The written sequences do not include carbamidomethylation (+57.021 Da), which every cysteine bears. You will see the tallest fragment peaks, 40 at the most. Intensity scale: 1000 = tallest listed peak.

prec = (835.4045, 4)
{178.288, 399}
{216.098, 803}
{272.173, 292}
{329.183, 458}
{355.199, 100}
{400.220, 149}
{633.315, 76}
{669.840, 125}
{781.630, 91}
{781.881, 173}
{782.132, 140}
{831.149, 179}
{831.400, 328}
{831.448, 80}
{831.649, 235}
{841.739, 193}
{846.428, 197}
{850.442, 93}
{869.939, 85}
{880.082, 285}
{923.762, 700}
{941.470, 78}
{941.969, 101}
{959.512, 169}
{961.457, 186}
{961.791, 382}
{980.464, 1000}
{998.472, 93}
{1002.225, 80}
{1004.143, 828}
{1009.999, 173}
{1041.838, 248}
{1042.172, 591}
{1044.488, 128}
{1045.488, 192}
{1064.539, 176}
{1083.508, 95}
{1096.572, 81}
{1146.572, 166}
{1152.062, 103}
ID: TNLAGLMDGYFHHE(me)ASIEGGQHLNVNVMNR
Match probability: 75%
Could also be: TNLAGLMDGYFHHEASIE(me)GGQHLNVNVMNR, 10%
Too few site-determining ions to place the modification firmly.
Protein match: Formate acetyltransferase 1 (pflB, P09373)
Species: Escherichia coli
Measured neutral mass: 3337.589 Da
Marked peaks under the best match: 216.098 (b2), 329.183 (b3), 400.220 (b4), 633.315 (y5), 669.840 (y12++), 781.630 (y28++++), 781.881 (y28++++ isotope), 782.132 (y28++++ 2nd isotope), 831.149 (p-NH3++++), 831.400 (p-NH3++++ isotope), 831.649 (p-NH3++++ 2nd isotope), 841.739 (y22+++), 846.428 (y7), 869.939 (y16++), 880.082 (y23+++), 923.762 (y24+++), 941.470 (y17++), 941.969 (y17++ isotope), 959.512 (y8), 961.457 (y25+++), 961.791 (y25+++ isotope), 980.464 (y26+++), 1004.143 (y27+++), 1009.999 (y18++), 1041.838 (y28+++), 1042.172 (y28+++ isotope), 1096.572 (y9), 1152.062 (y20++)

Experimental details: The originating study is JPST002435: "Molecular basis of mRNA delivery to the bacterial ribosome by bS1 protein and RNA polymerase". Sample species: Escherichia coli. Conditions of this sample: fraction: peptide SEC fraction 6. Peptides were generated by digestion with trypsin. Fragment spectra were generated by HCD and measured on Orbitrap Fusion Lumos.